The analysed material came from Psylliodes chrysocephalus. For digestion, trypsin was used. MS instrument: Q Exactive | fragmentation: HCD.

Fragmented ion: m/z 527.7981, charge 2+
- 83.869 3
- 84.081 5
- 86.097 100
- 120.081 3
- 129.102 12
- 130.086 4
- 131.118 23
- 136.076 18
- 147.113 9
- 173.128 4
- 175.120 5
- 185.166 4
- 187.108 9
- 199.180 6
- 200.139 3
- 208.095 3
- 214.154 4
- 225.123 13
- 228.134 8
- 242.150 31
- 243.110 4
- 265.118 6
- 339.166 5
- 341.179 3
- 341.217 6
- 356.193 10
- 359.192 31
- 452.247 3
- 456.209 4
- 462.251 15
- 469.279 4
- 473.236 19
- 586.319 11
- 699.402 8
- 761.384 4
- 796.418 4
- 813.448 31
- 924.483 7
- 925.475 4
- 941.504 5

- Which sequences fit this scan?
  IQNLINPDK (prob. 99%)

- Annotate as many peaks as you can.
  K-17 immonium (84.081), L/I immonium (86.097), y1-18 (129.102), y1-17 (130.086), y1 (147.113), internal NL-28 (200.139), a2 (214.154), b2-17 (225.123), internal NL (228.134), b2 (242.150), internal QN (243.110), b3-17 (339.166), y3-18 (341.179), internal NLI (341.217), b3 (356.193), y3 (359.192), b4-17 (452.247), y4-17 (456.209), y8-18^2 (462.251), b4 (469.279), y4 (473.236), y5 (586.319), y6 (699.402), y7-17 (796.418), y7 (813.448), y8-17 (924.483), y8 (941.504)

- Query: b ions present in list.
  b2, b3 and b4.

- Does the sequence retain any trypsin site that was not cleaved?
  No.